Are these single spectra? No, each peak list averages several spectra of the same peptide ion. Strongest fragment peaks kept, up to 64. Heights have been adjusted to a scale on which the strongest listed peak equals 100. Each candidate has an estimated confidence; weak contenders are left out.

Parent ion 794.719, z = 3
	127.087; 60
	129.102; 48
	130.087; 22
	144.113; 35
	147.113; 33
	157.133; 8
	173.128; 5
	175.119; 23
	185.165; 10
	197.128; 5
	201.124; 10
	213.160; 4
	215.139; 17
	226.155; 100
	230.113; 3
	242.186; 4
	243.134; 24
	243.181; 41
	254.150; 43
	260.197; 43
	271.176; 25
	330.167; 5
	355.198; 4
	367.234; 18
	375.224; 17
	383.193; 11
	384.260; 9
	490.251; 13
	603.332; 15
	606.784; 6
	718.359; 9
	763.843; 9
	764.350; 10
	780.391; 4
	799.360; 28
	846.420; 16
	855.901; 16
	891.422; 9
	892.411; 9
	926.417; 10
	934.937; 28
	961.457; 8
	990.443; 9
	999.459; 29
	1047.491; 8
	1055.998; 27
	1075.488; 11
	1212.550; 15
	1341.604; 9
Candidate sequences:
1. K[Carboxy]VLESAIANAEHNDGADIDDLK (secure, 99%)
Molecular formula: C99H160N28O40; Intensity explained: 62%; Source protein: Large ribosomal subunit protein uL22 (rplV, P61175); Taxon: Escherichia coli; Order taken from the database: K1-V2, N9-A10, G15-A16
Fragment matches:
	127.087; 60 (?)
	129.102; 48 (y1-H2O)
	130.087; 22 (y1-NH3)
	144.113; 35 (?)
	147.113; 33 (y1)
	157.133; 8 (?)
	173.128; 5 (?)
	175.119; 23 (?)
	185.165; 10 (internal VL-CO)
	197.128; 5 (?)
	201.124; 10 (?)
	213.160; 4 (internal VL)
	215.139; 17 (internal LE-CO)
	226.155; 100 (?)
	230.113; 3 (?)
	242.186; 4 (y2-H2O)
	243.134; 24 (internal LE)
	243.181; 41 (?)
	254.150; 43 (b2-H2O)
	260.197; 43 (y2)
	271.176; 25 (?)
	330.167; 5 (internal LES)
	355.198; 4 (?)
	367.234; 18 (b3-H2O)
	375.224; 17 (y3)
	383.193; 11 (?)
	384.260; 9 (?)
	490.251; 13 (y4)
	603.332; 15 (y5)
	606.784; 6 (y11^2)
	718.359; 9 (y6)
	763.843; 9 (y14^2)
	764.350; 10 (y14^2 M+1)
	780.391; 4 (?)
	799.360; 28 (y15^2)
	846.420; 16 (y8)
	855.901; 16 (y16^2)
	891.422; 9 (y17^2)
	892.411; 9 (?)
	926.417; 10 (y18-NH3^2)
	934.937; 28 (y18^2)
	961.457; 8 (y9)
	990.443; 9 (y19-H2O^2)
	999.459; 29 (y19^2)
	1047.491; 8 (y20-NH3^2)
	1055.998; 27 (y20^2)
	1075.488; 11 (y10)
	1212.550; 15 (y11)
	1341.604; 9 (y12)

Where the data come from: The biological material was derived from Escherichia coli. The technique used to fragment the peptides was HCD.